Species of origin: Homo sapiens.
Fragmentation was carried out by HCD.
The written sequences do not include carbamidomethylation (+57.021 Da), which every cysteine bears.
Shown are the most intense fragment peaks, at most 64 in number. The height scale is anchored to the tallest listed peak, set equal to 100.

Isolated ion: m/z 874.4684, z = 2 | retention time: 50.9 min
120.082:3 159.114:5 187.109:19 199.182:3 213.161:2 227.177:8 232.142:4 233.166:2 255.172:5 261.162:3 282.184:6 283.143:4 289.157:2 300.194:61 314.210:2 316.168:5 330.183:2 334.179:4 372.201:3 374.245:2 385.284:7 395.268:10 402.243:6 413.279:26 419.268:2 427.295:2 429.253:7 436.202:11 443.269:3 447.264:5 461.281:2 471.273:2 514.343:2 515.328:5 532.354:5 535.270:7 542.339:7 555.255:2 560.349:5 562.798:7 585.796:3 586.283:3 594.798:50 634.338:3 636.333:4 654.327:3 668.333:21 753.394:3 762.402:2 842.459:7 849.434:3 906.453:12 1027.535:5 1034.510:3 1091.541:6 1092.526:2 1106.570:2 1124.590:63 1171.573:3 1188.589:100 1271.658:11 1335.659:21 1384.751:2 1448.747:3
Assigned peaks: 232.142 [y2 +GR] | 436.202 [y4 +GM[Oxidation]] | 535.270 [y5 +V] | 634.338 [y6 +V] | 762.402 [y7 +Q] | 849.434 [y8 +S] | 906.453 [y9 +G] | 1034.510 [y10 +Q] | 1091.541 [y11 +G] | 1188.589 [y12 +P] | 594.798 [y12^2] | 1335.659 [y13 +F] | 668.333 [y13^2] | 1448.747 [y14 +L] | 187.109 [b2 +SV] | 300.194 [b3 +L] | 413.279 [b4 +L] | 560.349 [b5 +F] | 372.201 [y4-CH4SO] | 471.273 [y5-CH4SO] | 842.459 [y9-CH4SO] | 1027.535 [y11-CH4SO] | 1124.590 [y12-CH4SO] | 1171.573 [y12-NH3] | 562.798 [y12-CH4SO^2] | 585.796 [y12-H2O^2] | 586.283 [y12-NH3^2] | 1271.658 [y13-CH4SO] | 636.333 [y13-CH4SO^2] | 1384.751 [y14-CH4SO] | 282.184 [b3-H2O] | 395.268 [b4-H2O] | 542.339 [b5-H2O] | 159.114 [a2] | 385.284 [a4] | 532.354 [a5] | 199.182 [internal-LL-CO] | 213.161 [internal-VL] | 227.177 [internal-LL] | 233.166 [internal-LF-CO] | 261.162 [internal-LF] | 283.143 [internal-PGQ] | 374.245 [internal-LLF] | 555.255 [internal-PGQGSQ] | 120.082 [imm F]
Leading candidate: SVLLFPGQGSQVVGM[Oxidation]GR
Probability correct: 0.99
Mods: oxidation on M15 | Calculated mass: 1746.9087 Da | Precursor mass error: +7.8 ppm | Source protein: Malonyl-CoA-acyl carrier protein transacylase, mitochondrial (MCAT, Q8IVS2) | Protein positions: 63-79 | Protein's organism: Homo sapiens | Neutral mass: 1746.922 Da | Order not fixed by the main ion series: S1-V2, G14-M15, G16-R17